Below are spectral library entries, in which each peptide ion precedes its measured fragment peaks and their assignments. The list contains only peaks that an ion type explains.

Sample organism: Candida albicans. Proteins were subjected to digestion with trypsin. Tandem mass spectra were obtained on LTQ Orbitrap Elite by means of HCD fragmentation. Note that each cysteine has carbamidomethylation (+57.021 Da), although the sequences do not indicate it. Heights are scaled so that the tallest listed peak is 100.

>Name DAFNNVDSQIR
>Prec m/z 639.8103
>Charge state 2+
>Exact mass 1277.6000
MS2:
120.082, 100.0 [imm F]; 159.077, 17.0 [a2]; 175.120, 16.1 [y1]; 187.073, 14.1 [b2]; 288.205, 5.5 [y2]
334.141, 4.8 [b3]; 503.302, 23.3 [y4]; 618.324, 40.1 [y5]; 717.393, 21.1 [y6]; 831.437, 21.6 [y7]
928.457, 11.7 [y8-NH3]; 945.480, 23.1 [y8]
$$$$
Chance of being right: 99%

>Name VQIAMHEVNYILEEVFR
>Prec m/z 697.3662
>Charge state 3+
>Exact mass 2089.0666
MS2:
101.072, 18.0 [imm Q]; 102.056, 37.4 [imm E]; 104.054, 16.0 [imm M]; 110.072, 32.1 [imm H]; 120.082, 48.6 [imm F]
136.077, 98.1 [imm Y]; 157.134, 12.8 [internal-IA-CO]; 158.094, 15.3 [y1-NH3]; 175.120, 69.6 [y1]; 185.130, 11.0 [internal-IA]
211.109, 20.3 [b2-NH3]; 215.140, 38.9 [internal-LE-CO]; 228.136, 53.8 [b2]; 241.083, 9.9 [internal-EE-H2O]; 243.135, 33.7 [internal-LE]
259.093, 9.9 [internal-EE]; 267.110, 14.8 [internal-HE]; 305.163, 13.2 [y2-NH3]; 322.191, 10.5 [y2]; 372.179, 15.3 [internal-LEE]
421.257, 13.2 [y3]; 550.303, 31.9 [y4]; 679.347, 53.7 [y5]; 792.431, 100.0 [y6]; 809.406, 9.6 [b7]
905.513, 24.9 [y7]; 908.472, 10.7 [b8]; 1022.517, 27.6 [b9]; 1182.631, 21.2 [y9]; 1281.699, 13.2 [y10]
1410.738, 11.3 [y11]
$$$$
Chance of being right: 99%

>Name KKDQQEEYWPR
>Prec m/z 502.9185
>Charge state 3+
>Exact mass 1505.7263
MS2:
101.072, 15.1 [imm Q]; 102.056, 15.4 [imm E]; 129.103, 59.8 [b2(2+)]; 136.077, 100.0 [imm Y]; 158.093, 12.4 [y1-NH3]
159.092, 15.6 [imm W]; 175.120, 72.9 [y1]; 255.146, 9.1 [y2-NH3]; 272.173, 26.1 [y2]; 458.254, 18.1 [y3]
621.319, 18.0 [y4]; 750.360, 10.7 [y5]
$$$$
Chance of being right: 99%

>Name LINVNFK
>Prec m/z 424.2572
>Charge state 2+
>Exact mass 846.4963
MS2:
120.082, 97.0 [imm F]; 129.103, 80.5 [y1-H2O]; 130.087, 39.1 [y1-NH3]; 147.114, 74.4 [y1]; 199.182, 100.0 [a2]
227.177, 11.7 [b2]; 294.183, 31.6 [y2]; 391.201, 14.7 [y3-NH3]; 408.227, 35.2 [y3]; 507.295, 11.4 [y4]
604.316, 14.4 [y5-NH3]; 621.338, 65.4 [y5]; 734.424, 22.0 [y6]
$$$$
Chance of being right: 99%